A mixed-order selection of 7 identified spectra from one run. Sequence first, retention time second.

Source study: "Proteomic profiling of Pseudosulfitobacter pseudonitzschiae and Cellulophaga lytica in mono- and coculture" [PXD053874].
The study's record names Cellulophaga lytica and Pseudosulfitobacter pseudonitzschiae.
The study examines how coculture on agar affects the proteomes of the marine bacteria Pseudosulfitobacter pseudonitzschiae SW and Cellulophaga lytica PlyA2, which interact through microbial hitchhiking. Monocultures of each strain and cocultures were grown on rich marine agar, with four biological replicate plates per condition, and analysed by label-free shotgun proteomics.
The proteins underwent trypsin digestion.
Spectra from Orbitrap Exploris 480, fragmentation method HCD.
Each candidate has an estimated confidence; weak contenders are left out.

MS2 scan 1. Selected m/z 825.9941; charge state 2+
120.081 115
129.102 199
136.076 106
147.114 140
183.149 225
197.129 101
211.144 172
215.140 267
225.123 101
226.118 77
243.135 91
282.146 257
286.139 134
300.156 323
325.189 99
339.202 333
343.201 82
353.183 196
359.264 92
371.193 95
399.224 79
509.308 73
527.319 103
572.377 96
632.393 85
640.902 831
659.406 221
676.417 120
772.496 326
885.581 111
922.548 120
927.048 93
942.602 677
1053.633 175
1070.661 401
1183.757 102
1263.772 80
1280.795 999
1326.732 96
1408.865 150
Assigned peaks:
129.102,y1-H2O
147.114,y1
183.149,internal-PL-CO
211.144,internal-PL
215.140,a2
225.123,b2-H2O
226.118,internal-GAP
243.135,b2
282.146,b3-H2O
300.156,b3
339.202,internal-PLQ
343.201,a4
353.183,b4-H2O
359.264,y3
371.193,b4
509.308,internal-PLQGL
527.319,y10-NH3^2
572.377,y5
632.393,y12-NH3^2
640.902,y12^2
659.406,y6
676.417,y13^2
772.496,y7
885.581,y8
942.602,y9
1053.633,y10-NH3
1070.661,y10
1183.757,y11
1263.772,y12-NH3
1280.795,y12
1408.865,y14
Sequence: EIGAPLQGLLSNVLVK
Probability correct: 99%
Also possible: none found
Elution time: 48.8 minutes

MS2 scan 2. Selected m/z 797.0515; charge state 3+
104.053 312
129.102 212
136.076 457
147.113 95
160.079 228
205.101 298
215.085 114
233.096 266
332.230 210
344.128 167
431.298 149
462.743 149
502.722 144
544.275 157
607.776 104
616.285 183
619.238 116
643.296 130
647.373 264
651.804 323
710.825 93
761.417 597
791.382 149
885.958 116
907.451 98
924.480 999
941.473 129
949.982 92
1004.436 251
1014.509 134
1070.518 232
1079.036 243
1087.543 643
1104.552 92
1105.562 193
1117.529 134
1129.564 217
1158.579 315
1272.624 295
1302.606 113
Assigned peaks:
104.053,imm(M)
129.102,y1-H2O
136.076,imm(Y)
147.113,y1
205.101,a2
215.085,b2-H2O
233.096,b2
332.230,y3
344.128,b3-H2O
431.298,y4
462.743,y8^2
502.722,b8^2
544.275,y9^2
607.776,b10-NH3^2
616.285,b10^2
619.238,b5
643.296,b11-NH3^2
647.373,y6
651.804,b11^2
761.417,y7
791.382,parent-NH3^3
885.958,y15^2
907.451,y8-NH3
924.480,y8
941.473,y16-NH3^2
949.982,y16^2
1004.436,b8
1014.509,y17^2
1070.518,y9-NH3
1079.036,y18^2
1087.543,y9
1117.529,b9
1158.579,y10
1272.624,y11
1302.606,b11
Sequence: MTEEQKQELNAYYNSEVGKK
Probability correct: 99%
Also possible: none found
Elution time: 22.9 minutes

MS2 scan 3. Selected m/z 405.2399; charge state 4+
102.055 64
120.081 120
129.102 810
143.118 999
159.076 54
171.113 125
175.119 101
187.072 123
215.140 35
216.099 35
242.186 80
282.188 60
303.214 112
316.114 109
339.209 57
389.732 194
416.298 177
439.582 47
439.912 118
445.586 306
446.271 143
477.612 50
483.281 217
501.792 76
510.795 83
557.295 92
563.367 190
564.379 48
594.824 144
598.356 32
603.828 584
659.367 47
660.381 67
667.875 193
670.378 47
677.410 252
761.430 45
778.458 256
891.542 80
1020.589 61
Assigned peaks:
102.055,imm(E)
120.081,imm(F)
143.118,a2
159.076,internal-GE-CO
171.113,b2
175.119,y1
187.072,internal-GE
215.140,internal-LT
216.099,internal-TN
242.186,internal-LK
282.188,y4^2
303.214,y2
316.114,internal-GEE
339.209,y5^2
389.732,y6^2
416.298,y3
445.586,y11^3
446.271,y7^2
483.281,y12^3
501.792,y8-H2O^2
510.795,y8^2
563.367,y4
594.824,y10-H2O^2
598.356,b6
603.828,y10^2
659.367,y11-NH3^2
660.381,y5-NH3
667.875,y11^2
677.410,y5
761.430,y6-NH3
778.458,y6
891.542,y7
1020.589,y8
Sequence: GLLKGEELTNFIKR
Probability correct: 99%
Also possible: none found
Elution time: 28.9 minutes

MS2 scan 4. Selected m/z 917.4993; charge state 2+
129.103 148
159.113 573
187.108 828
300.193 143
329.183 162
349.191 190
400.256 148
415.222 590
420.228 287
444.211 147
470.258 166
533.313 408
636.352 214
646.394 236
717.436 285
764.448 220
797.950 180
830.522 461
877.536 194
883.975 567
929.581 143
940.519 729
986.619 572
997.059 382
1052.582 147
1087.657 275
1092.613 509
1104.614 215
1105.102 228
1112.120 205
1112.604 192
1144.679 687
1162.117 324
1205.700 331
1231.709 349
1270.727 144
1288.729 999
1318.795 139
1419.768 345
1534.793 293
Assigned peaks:
129.103,y1-H2O
159.113,a2
187.108,b2
300.193,b3
349.191,y3
415.222,b4
420.228,y4
533.313,y5
636.352,y14-NH3^2
646.394,y6
717.436,y7
830.522,y8
929.581,y9
986.619,y10
1087.657,y11
1144.679,y12
1231.709,y13
1270.727,y14-H2O
1288.729,y14
1419.768,y15
1534.793,y16
Sequence: SVLDMGSGTGVLAILAAMK
Probability correct: 99%
Also possible: none found
Probably co-isolated: VGTGLDSQILGDFEIISQLKQSFVR, 3+, precursor 917.50. Ions: y6 764.448, y9 1092.613, y10 1205.700, y11 1318.795
Elution time: 55.8 minutes

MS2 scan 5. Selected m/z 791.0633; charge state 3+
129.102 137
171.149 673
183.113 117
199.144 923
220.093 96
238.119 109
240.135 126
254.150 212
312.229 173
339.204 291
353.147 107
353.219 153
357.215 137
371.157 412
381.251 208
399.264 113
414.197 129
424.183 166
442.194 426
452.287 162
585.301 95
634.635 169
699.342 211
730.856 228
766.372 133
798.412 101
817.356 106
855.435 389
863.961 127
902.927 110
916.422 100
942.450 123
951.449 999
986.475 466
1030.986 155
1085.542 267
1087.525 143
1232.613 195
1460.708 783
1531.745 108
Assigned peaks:
129.102,y1-H2O
171.149,a2
199.144,b2
312.229,b3
371.157,internal-PSAD
381.251,b4-H2O
399.264,b4
442.194,internal-PSADA
452.287,b5-H2O
585.301,y5
699.342,y6
730.856,y13^2
766.372,y14^2
798.412,y7
855.435,y8
902.927,y17^2
942.450,y18-H2O^2
951.449,y18^2
986.475,y9
1085.542,y10
1232.613,y11
1460.708,y13
1531.745,y14
Sequence: VVISAPSADAPMFVMGVNHTEAK
Probability correct: 99%
Also possible: none found
Elution time: 33.3 minutes

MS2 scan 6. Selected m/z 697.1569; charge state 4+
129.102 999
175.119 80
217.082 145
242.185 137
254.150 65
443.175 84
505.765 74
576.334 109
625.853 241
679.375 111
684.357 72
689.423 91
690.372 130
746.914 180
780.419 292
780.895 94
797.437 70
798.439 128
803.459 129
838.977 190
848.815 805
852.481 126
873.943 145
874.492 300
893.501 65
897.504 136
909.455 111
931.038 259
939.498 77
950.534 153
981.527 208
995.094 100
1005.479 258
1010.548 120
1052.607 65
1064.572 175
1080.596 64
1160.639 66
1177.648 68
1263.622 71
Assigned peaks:
175.119,y1
217.082,internal-TD
242.185,b2
443.175,internal-PETD
625.853,y11^2
684.357,b6
690.372,y12^2
746.914,y13^2
780.419,b7-NH3
797.437,b7
803.459,y14^2
838.977,y15^2
848.815,y23^3
874.492,y16^2
931.038,y17^2
995.094,y18^2
1052.607,b20^2
Sequence: LKPETDLKLAALIEPLSVATHDVRR
Probability correct: 99%
Also possible: none found
Probably co-isolated: LGKNPISDNAVEYLTSLQK, 3+, precursor 697.38. Ions: y5 576.334, y6 689.423, y7 852.481, y8 981.527, y9 1080.596
Elution time: 35.7 minutes

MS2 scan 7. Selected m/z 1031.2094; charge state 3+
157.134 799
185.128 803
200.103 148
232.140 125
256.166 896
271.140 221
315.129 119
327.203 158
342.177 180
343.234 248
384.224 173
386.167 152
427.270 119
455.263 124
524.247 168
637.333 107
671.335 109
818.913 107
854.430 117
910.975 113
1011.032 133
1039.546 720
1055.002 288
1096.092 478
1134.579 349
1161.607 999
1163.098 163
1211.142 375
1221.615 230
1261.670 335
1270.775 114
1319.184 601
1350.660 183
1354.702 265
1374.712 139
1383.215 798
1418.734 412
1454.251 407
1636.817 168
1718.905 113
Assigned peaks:
157.134,a2
185.128,b2
200.103,internal-AAG
232.140,y2
256.166,b3
271.140,internal-AAGA
315.129,internal-AGAD
327.203,b4
384.224,b5
427.270,a6
455.263,b6
524.247,y4
637.333,y5
671.335,b8
818.913,y15^2
854.430,y16^2
910.975,y17^2
1011.032,y19^2
1039.546,y20^2
1096.092,y21^2
1134.579,y10
1161.607,y22^2
1163.098,b25-NH3^2
1211.142,y23^2
1221.615,y11
1261.670,y24^2
1319.184,y25^2
1350.660,y12
1354.702,y26^2
1374.712,y27-NH3^2
1383.215,y27^2
1418.734,y28^2
1454.251,y29^2
1636.817,y15
Sequence: AIAAGADTVMLGSLLAGTKESPGETIIYEGR
Probability correct: 99%
Also possible: none found
Elution time: 42.6 minutes